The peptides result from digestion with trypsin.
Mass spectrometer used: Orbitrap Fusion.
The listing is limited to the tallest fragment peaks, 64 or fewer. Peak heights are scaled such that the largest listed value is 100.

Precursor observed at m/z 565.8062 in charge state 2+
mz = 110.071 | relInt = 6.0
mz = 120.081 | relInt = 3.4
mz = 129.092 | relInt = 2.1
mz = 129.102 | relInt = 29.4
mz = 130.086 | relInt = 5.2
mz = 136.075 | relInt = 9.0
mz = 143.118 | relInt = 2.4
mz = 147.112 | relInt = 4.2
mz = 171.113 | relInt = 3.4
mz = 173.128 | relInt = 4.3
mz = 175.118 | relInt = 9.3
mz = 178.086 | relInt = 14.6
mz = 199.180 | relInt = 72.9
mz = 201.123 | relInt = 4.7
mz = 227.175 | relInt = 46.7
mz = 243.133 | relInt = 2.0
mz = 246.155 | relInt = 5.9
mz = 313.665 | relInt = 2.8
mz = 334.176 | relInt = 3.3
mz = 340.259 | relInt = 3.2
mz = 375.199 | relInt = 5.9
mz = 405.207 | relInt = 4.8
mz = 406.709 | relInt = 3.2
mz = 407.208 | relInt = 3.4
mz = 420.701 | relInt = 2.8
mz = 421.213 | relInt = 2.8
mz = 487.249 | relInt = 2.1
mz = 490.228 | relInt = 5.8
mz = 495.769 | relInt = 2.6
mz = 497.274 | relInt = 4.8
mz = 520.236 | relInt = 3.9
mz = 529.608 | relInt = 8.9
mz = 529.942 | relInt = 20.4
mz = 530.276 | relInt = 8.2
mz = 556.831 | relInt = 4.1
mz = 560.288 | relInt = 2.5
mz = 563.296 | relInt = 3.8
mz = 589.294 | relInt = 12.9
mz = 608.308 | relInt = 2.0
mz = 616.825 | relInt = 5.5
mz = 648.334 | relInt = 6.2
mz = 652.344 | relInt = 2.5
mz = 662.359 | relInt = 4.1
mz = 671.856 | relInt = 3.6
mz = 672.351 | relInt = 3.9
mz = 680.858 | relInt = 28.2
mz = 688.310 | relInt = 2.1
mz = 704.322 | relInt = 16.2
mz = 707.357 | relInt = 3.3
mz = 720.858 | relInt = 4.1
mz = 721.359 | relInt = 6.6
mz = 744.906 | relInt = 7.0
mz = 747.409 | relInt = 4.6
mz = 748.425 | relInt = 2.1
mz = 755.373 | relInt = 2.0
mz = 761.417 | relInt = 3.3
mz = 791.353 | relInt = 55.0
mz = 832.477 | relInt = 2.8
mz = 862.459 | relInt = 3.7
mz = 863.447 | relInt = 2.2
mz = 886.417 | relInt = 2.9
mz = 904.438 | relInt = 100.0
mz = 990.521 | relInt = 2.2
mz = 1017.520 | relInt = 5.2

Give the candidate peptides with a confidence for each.
IIISDVDEAR
Confidence: 0.99

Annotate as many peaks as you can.
173.128: internal-IS-CO
175.118: y1
199.180: a2
201.123: internal-IS
227.175: b2
246.155: y2
340.259: b3
375.199: y3
490.228: y4
589.294: y5
704.322: y6
791.353: y7
904.438: y8
1017.520: y9

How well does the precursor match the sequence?
Computed m/z 565.8062, giving 0.0 ppm error.